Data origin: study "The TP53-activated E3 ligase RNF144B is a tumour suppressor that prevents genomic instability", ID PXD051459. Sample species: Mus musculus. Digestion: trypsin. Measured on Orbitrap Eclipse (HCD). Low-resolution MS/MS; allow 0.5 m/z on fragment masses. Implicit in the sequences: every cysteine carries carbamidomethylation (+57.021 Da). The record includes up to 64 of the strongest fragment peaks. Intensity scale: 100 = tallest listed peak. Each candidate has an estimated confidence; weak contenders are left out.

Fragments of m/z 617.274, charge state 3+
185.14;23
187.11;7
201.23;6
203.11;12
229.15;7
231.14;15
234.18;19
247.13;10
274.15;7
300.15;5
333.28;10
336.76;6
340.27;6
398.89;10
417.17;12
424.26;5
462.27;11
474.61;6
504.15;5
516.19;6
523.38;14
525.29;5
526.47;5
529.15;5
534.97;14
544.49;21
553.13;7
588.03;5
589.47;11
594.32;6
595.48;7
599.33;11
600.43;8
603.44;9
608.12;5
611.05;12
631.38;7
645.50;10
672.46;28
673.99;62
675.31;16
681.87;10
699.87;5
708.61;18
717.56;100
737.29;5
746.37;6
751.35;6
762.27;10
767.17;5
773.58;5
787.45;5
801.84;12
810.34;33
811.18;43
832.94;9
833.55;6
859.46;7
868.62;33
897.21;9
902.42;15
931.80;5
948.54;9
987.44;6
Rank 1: DDWSGSDGKDDPIEVSK
Confidence in the match: confident
Modified residues: none
Formula: C77H116N20O33
Calculated mass: 1848.8014 Da
Backbone bonds with an ion: 11 of 16
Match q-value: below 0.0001
From protein: Nuclear pore complex protein Nup133 (Nup133, Q8R0G9)
Protein positions: 1080-1096
Species: Mus musculus
Precursor neutral mass: 1848.800 Da
Order taken from the database: S6-D7, G8-K9, P12-I13, S16-K17
Annotation:
| m/z | ion |
|---|---|
| 234.18 | y2 |
| 333.28 | y3 |
| 462.27 | y4 |
| 672.46 | y6 |
| 336.76 | y6++ |
| 787.45 | y7 |
| 902.42 | y8 |
| 544.49 | y10++ |
| 645.50 | y12++ |
| 673.99 | y13++ |
| 717.56 | y14++ |
| 810.34 | y15++ |
| 231.14 | b2 |
| 417.17 | b3 |
| 504.15 | b4 |
| 948.54 | b9 |
| 708.61 | y14-H2O++ |
| 523.38 | b10-H2O++ |
| 203.11 | a2 |